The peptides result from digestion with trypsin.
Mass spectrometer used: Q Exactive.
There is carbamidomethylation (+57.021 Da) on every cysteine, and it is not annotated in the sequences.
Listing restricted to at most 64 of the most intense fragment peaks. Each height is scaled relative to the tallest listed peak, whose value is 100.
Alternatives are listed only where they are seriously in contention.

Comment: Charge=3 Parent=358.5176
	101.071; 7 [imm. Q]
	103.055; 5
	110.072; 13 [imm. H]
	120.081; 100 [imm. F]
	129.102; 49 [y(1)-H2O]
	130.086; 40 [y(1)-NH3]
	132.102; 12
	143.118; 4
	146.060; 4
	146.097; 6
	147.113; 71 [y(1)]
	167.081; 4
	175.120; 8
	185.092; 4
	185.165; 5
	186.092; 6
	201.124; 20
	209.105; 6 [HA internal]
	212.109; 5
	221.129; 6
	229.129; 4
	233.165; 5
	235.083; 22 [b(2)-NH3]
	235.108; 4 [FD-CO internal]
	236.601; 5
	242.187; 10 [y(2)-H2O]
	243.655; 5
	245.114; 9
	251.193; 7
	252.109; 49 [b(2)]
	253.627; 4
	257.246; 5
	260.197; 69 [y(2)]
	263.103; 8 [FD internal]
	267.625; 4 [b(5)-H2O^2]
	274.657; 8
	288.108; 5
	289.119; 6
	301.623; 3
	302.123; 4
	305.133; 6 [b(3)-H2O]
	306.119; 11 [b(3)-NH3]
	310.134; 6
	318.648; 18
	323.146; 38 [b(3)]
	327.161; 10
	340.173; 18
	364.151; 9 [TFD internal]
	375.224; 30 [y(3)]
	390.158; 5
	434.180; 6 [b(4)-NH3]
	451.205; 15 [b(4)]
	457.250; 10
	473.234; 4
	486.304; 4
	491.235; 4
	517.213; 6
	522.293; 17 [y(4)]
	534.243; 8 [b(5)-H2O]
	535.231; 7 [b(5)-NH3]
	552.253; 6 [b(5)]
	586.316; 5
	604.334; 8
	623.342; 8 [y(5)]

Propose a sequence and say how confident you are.
1. NHAQTFDIK	very high

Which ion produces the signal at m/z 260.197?
At m/z 260.197: y(2), corresponding to the last 2 residues (IK), charge 1+.